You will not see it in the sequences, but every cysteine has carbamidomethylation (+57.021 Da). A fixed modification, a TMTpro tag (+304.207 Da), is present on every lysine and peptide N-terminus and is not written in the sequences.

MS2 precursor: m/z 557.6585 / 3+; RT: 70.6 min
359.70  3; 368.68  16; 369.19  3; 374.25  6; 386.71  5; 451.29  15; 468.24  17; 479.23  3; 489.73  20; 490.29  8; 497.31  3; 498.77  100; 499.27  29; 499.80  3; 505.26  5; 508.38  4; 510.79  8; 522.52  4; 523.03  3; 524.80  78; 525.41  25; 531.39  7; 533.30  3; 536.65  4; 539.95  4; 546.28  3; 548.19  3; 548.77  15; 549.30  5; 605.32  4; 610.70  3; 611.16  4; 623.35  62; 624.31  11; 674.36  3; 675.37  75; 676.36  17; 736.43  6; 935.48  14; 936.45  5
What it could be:
1) GEAIPYIDGK (very strong)
Mods: only the fixed ones
Mass error: +0.0 ppm
Share of listed intensity explained: 74%
Bond coverage: 6 of 9
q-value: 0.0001
Organism: Streptomyces formicae
Precursor neutral mass: 1669.954 Da
Order not fixed by the main ion series: G1-I4
Peak labels: y(4)++ (368.68) | b(5)++ (386.71) | y(1) (451.29) | b(6)++ (468.24) | y(6)-H2O++ (489.73) | y(6)++ (498.77) | y(2) (508.38) | b(7)++ (524.80) | y(3)-H2O (605.32) | y(3) (623.35) | y(3) iso1 (624.31) | b(4) (675.37) | b(4) iso1 (676.36) | y(4) (736.43) | b(6) (935.48) | b(6) iso1 (936.45)

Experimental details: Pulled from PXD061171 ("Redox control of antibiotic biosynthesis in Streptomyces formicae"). The sample is from Streptomyces formicae. Sample conditions: material: whole-cell biomass; medium: SFM agar; time: 5 days growth. Protease: trypsin. Tandem mass spectra were obtained on Orbitrap Eclipse by means of CID fragmentation. Fragment tolerance: 0.5 m/z.